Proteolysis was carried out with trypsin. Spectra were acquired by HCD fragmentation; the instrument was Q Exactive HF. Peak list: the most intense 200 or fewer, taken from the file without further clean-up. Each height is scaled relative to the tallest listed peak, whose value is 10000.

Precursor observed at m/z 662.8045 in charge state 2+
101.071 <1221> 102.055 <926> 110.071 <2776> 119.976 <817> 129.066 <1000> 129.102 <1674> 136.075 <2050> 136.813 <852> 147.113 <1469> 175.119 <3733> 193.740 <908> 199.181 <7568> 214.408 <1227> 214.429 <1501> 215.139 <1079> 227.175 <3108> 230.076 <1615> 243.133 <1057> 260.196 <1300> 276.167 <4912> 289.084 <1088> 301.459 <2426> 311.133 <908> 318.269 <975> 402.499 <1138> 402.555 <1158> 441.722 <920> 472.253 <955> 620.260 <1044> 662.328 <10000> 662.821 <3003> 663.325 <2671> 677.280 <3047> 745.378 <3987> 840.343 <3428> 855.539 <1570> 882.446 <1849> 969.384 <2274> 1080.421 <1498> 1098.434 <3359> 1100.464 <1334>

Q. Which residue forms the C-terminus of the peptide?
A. Arginine, written R.

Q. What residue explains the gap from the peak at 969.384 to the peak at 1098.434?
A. The gap comes to 129.050. The residue that fits is glutamate (E), residue mass 129.043.

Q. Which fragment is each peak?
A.
102.06,imm E
136.08,imm Y
175.12,y1
199.18,a2
215.14,internal LE-28
227.18,b2
230.08,internal ND
243.13,internal LE
276.17,y2
620.26,y5
677.28,y6
840.34,y7
969.38,y8
1080.42,y9-18
1098.43,y9

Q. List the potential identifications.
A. LLEEYGNDDTR, 0.99

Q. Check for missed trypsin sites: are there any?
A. Count: 0.

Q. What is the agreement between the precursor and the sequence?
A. The m/z calculates to 662.8044, so the error is +0.1 ppm.

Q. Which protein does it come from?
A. Utrophin (A0A4X1VQ13), residues 2402 to 2412 (other genes whose proteins hold it: 26).

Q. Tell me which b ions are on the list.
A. b2.